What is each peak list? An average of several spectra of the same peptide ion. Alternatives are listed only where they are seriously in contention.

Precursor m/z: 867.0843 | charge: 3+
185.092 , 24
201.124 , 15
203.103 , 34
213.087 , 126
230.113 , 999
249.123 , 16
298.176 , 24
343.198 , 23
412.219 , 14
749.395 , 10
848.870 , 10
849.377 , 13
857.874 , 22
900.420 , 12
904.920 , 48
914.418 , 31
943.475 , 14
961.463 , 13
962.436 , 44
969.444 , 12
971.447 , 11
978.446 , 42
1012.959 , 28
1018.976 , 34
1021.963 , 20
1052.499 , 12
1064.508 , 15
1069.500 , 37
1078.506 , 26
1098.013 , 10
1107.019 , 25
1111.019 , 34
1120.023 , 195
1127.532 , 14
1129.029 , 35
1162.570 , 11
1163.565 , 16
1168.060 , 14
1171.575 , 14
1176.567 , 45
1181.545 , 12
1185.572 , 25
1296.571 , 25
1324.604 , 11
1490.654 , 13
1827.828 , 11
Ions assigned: 230.113: y2, 1120.023: b21-H2O++, 213.087: y2-NH3, 1176.567: b22-H2O++, 978.446: b18++, 1069.500: b20-H2O++, 1129.029: b21++, 203.103: b2, 914.418: b17++, 1012.959: b19-H2O++, 1078.506: b20++, 1185.572: b22++, 1296.571: b12, 185.092: b2-H2O, 298.176: b3-H2O, 343.198: y3, 857.874: b16++, 1021.963: b19++, 201.124: internal SL, 849.377: b16-H2O++ 13C, 1490.654: b14, 1052.499: b10, 1181.545: b11, 969.444: b18-H2O++, 1827.828: b17, 848.870: b16-H2O++
Suggested sequence: TTLN[+0.9840]GEGLQHEDGHSHIQSLTIPN
How sure: 0.99
Could also be: none in contention
PTMs: deamidation on N4; Calculated mass: 2598.2310 Da; Explained intensity: 83%; Bonds covered: 12 of 23; From protein: Pyruvate dehydrogenase E1 component (aceE, P0AFG8); Taxon: Escherichia coli

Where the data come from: The biological source of the sample is Escherichia coli. Fragmentation method: HCD.